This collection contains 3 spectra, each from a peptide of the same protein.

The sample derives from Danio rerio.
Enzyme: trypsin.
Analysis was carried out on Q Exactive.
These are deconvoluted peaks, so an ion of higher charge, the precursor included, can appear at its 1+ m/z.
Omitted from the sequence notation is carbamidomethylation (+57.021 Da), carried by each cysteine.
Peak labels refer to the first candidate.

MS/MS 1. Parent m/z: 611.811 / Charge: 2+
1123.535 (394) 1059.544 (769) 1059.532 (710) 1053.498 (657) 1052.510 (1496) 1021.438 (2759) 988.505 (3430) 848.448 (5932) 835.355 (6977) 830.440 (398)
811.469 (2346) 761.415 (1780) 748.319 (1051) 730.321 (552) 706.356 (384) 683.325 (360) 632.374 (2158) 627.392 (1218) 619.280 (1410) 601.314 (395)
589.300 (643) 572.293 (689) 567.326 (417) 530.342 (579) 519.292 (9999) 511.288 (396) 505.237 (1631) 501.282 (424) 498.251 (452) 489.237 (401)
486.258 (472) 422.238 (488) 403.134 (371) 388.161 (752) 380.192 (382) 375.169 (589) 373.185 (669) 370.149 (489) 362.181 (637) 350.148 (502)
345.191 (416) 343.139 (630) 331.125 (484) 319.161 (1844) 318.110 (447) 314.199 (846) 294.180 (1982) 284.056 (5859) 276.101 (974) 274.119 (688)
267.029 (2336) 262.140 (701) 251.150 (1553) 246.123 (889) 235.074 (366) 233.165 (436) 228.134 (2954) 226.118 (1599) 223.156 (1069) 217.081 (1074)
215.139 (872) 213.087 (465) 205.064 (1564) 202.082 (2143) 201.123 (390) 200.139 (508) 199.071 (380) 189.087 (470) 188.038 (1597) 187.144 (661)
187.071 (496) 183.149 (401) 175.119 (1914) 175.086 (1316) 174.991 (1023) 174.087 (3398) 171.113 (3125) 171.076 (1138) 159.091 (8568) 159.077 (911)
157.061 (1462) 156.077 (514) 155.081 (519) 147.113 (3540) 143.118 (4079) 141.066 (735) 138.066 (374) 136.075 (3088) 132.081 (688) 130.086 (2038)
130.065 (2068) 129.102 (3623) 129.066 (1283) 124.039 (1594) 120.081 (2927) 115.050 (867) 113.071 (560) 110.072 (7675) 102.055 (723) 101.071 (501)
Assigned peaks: 102.055 immonium E | 120.081 immonium F | 129.102 y1-18 | 130.086 y1-17 | 143.118 a2 | 147.113 y1 | 171.113 b2 | 200.139 a3 | 226.118 int PGA | 228.134 b3 | 276.101 int AGM[Oxidation] | 294.180 y2 | 373.185 int PGAF | 375.169 b4 | 422.238 y4 | 489.237 y9-18^2 | 498.251 y9^2 | 519.292 y5 | 632.374 y6 | 761.415 y7 | 830.440 y8-18 | 848.448 y8 | 988.505 y10-64 | 1052.510 y10 | 1059.544 y11-64 | 1123.535 y11
Likeliest peptide: VAGM[Oxidation]SELPGAFK [firm]

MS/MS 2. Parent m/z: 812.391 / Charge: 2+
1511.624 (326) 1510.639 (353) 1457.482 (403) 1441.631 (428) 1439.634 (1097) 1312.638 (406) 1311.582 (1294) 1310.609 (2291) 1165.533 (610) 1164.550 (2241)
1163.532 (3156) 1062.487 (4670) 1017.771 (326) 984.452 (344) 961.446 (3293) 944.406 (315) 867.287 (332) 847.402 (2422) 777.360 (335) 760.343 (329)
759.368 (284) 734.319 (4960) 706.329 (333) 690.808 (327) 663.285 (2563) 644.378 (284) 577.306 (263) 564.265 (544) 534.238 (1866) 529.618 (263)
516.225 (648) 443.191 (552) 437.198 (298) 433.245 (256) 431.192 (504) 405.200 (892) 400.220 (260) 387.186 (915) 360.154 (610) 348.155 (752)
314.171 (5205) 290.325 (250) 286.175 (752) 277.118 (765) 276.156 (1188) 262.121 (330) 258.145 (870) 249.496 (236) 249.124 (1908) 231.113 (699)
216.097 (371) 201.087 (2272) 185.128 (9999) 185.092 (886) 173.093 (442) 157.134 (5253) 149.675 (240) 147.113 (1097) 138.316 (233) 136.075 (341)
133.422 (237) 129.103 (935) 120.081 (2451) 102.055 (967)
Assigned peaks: 102.055 immonium E | 120.081 immonium F | 129.103 y1-18 | 147.113 y1 | 157.134 a2 | 173.093 int AE-28 | 185.128 b2 | 201.087 int AE | 216.097 int TN | 231.113 int FT-18 | 249.124 int FT | 258.145 y2-18 | 276.156 y2 | 277.118 int EF | 286.175 a3 | 314.171 b3 | 348.155 int AEF | 387.186 y3-18 | 400.220 int TNLA | 405.200 y3 | 516.225 y4-18 | 534.238 y4 | 663.285 y5 | 734.319 y6 | 759.368 b7-18 | 760.343 b7-17 | 847.402 y7 | 944.406 y8-17 | 961.446 y8 | 1062.487 y9 | 1163.532 y10 | 1310.609 y11 | 1439.634 y12
Likeliest peptide: IAEFTTNLAEEEEK [firm]

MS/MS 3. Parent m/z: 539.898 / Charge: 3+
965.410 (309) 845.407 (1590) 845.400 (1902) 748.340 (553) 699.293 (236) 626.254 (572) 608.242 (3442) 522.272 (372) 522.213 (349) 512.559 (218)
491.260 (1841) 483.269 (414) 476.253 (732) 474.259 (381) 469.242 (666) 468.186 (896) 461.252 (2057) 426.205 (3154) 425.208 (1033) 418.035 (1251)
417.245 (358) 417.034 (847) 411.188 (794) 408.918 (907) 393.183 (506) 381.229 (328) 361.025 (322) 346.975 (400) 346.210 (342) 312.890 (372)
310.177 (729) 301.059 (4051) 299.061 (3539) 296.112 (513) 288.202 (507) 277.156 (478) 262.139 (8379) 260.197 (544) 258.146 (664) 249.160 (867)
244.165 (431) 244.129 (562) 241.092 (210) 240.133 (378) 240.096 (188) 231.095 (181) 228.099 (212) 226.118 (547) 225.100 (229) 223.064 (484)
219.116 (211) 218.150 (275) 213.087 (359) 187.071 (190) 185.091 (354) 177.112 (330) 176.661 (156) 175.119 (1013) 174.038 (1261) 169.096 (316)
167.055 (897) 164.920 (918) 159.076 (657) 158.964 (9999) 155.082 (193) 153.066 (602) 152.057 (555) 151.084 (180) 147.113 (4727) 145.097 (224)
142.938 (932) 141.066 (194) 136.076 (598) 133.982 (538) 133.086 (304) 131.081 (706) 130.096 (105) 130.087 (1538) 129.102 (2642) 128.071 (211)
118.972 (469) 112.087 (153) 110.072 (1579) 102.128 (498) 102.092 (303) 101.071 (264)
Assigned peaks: 101.071 immonium Q | 110.072 immonium H | 129.102 y1-18 | 130.087 y1-17 | 147.113 y1 | 225.100 b2 | 258.146 y2-17 | 346.210 y3 | 417.245 y4 | 468.186 b4 | 608.242 b6-18 | 626.254 b6 | 748.340 y7 | 845.400 y8
Likeliest peptide: HSDQASM[Oxidation]PDDTAAQK [firm]

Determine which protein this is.
Myosin-9 isoform X1 (myh9b, A0AC58J082).